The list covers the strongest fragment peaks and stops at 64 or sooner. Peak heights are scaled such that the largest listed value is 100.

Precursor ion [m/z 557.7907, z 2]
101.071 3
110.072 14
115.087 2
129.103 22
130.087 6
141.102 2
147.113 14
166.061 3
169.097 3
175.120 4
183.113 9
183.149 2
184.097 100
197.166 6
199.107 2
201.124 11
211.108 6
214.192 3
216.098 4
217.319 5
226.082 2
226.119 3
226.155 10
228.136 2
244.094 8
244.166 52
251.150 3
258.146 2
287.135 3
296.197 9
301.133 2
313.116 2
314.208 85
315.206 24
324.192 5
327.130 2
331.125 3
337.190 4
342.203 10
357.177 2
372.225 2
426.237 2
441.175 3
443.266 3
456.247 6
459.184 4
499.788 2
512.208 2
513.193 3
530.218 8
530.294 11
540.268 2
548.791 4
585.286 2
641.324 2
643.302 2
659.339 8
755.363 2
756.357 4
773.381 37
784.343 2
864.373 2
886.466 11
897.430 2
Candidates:
1. K[Succinyl]LNESQAPK 99%
Formula: C47H79N13O18; Precursor mass error: +0.2 ppm; Bond coverage: 8 of 8; Protein: Immunoglobulin G-binding protein A (spa, P38507); Neutral mass: 1113.567 Da
Annotation: 147.113 y1, 244.166 y2, 315.206 y3, 443.266 y4, 530.294 y5, 659.339 y6, 773.381 y7, 886.466 y8, 342.203 b2, 456.247 b3, 585.286 b4, 129.103 y1-H2O, 130.087 y1-NH3, 226.155 y2-H2O, 426.237 y4-NH3, 641.324 y6-H2O, 755.363 y7-H2O, 756.357 y7-NH3, 324.192 b2-H2O, 201.124 a1, 314.208 a2, 548.791 prec-H2O²⁺, 141.102 internal-AP-CO, 169.097 internal-AP, 216.098 internal-SQ, 226.082 internal-NE-H2O, 228.136 internal-LN, 244.094 internal-NE, 287.135 internal-SQA, 313.116 internal-NES-H2O, 331.125 internal-NES, 357.177 internal-LNE, 459.184 internal-NESQ, 101.071 immonium Q

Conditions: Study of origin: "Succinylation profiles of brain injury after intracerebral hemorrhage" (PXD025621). The sample material stems from Mus musculus. Brain tissue lysed in urea buffer with nicotinamide and trichostatin A, trypsin-digested, succinyllysine peptides enriched with antibody beads, C18 ZipTip desalting; EASY-nLC 1200 reverse-phase gradient, Q Exactive HF(-X) data-dependent HCD, label-free quantification. Sample conditions: strain: C57BL/6; material: brain tissue; treatment: sham (saline injection); time: 3 days after surgery; extract: succinyllysine-enriched peptides. The sample was digested using trypsin. The measurements used Q Exactive HF as the mass spectrometer and HCD for fragmentation.